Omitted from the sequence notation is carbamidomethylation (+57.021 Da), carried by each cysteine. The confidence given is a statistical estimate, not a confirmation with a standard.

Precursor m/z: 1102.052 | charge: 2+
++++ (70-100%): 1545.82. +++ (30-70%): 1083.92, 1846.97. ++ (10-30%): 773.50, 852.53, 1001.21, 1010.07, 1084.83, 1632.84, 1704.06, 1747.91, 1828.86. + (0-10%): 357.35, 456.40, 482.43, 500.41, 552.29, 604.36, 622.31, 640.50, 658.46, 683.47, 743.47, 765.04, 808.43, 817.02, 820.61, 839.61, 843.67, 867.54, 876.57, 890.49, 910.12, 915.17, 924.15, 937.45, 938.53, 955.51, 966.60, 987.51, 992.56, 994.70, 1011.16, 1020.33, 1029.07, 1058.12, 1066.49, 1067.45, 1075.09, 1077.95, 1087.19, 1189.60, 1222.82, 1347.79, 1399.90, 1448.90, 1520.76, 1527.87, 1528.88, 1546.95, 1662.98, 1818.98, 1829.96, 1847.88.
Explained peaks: 357.35 y3 | 456.40 y4 | 683.47 y6 | 820.61 y7 | 994.70 y9 | 1222.82 y11 | 1448.90 y13 | 1545.82 y14 | 773.50 y14^2 | 1632.84 y15 | 817.02 y15^2 | 1704.06 y16 | 910.12 y17^2 | 966.60 y18^2 | 1010.07 y19^2 | 500.41 b5 | 658.46 b7 | 852.53 b9 | 1520.76 b15 | 1747.91 b17 | 1846.97 b18 | 1029.07 b20^2 | 1527.87 y14-H2O | 1528.88 y14-NH3 | 843.67 y16-H2O^2 | 1001.21 y19-H2O^2 | 482.43 b5-H2O | 640.50 b7-H2O | 1828.86 b18-H2O | 1546.95 y14 iso1 | 1847.88 b18 iso1
Suggested sequence: SPSIDASPPENNSSHNIVPIK (0.99)
Modified residues: none; Molecular formula: C94H151N27O34; Explained intensity: 70%; Measured neutral mass: 2202.089 Da; Residues the ladder does not order: S1-P2, N16-I17, P19-I20

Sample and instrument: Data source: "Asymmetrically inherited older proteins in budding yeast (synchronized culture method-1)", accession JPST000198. Taxon: Saccharomyces cerevisiae. Experimental condition: material: mother cells; treatment: alpha-factor synchronization; time: one cell cycle after G1 release; fraction: fraction 9. Peptides were produced with trypsin as the protease. The measurements were made on LTQ Orbitrap. MS2 resolution: low (0.5 m/z tolerance).